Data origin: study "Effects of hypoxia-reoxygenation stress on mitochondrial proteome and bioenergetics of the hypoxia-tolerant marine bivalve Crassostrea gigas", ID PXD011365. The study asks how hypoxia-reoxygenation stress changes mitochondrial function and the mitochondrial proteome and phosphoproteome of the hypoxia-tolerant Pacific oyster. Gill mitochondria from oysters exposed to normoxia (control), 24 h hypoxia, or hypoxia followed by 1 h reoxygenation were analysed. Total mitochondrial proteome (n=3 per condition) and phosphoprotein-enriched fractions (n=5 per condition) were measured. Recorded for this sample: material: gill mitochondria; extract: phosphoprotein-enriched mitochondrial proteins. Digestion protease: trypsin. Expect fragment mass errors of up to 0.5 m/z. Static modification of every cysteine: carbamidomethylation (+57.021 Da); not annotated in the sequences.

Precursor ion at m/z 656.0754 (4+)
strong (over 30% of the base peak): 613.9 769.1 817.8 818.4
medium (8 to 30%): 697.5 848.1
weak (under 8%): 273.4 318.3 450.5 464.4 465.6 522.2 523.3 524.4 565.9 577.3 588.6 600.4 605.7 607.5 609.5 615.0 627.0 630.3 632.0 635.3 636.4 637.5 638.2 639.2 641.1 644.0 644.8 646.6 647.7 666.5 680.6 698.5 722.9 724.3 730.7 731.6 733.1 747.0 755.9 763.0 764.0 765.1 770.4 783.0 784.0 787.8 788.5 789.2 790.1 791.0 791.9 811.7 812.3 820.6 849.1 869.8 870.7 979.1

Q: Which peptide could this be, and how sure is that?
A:
  GIFPIHYVDSVMSEWTVDVDRR (prob. 99%)

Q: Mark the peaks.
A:
y19+++ 769.1
y20+++ 817.8
y11++ 697.5
y14++ 848.1
y10++ 632.0
b3 318.3
y12++ 747.0

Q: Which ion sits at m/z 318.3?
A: The peak at m/z 318.3 is the ion b3, which here means the first 3 residues (GIF), charge 1+.

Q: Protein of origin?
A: Pyruvate kinase (A0A8W8NSF6), residues 619 to 640 (other genes whose proteins hold it: 3).

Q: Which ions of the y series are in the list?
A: y10, y11, y12, y14, y19 and y20.